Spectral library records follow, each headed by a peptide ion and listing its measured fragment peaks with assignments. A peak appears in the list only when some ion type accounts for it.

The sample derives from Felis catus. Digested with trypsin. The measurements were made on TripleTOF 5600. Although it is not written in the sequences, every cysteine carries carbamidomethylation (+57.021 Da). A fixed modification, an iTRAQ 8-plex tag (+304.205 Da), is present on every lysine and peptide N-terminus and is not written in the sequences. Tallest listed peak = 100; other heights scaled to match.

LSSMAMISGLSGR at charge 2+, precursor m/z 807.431
1196.581:100 = y12;1109.558:35 = y11;1038.564:19 = b7;891.470:24 = y9;794.440:30 = b5
689.391:24 = y7;505.334:21 = b2;418.296:68 = b1;175.116:23 = y1
P(correct): 0.99

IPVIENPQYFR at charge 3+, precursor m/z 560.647
824.405:10 = y6;710.361:24 = y5;614.409:15 = b3;613.310:7 = y4;596.271:7 = y4-NH3
485.249:11 = y3;418.293:100 = b1;390.302:12 = a1;305.212:20 = intact tag;305.163:7 = y2-NH3
226.120:18 = PQ internal;197.129:8 = PV internal;175.120:30 = y1;169.134:12 = PV-CO internal;136.075:18 = immonium Y
P(correct): 0.90

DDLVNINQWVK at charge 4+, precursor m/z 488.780
861.477:8 = b5;747.428:8 = b4;648.354:26 = b3;550.388:11 = y2;535.264:100 = b2
451.317:43 = y1;420.241:27 = b1;243.107:6 = NQ internal;159.094:34 = immonium W
P(correct): 0.99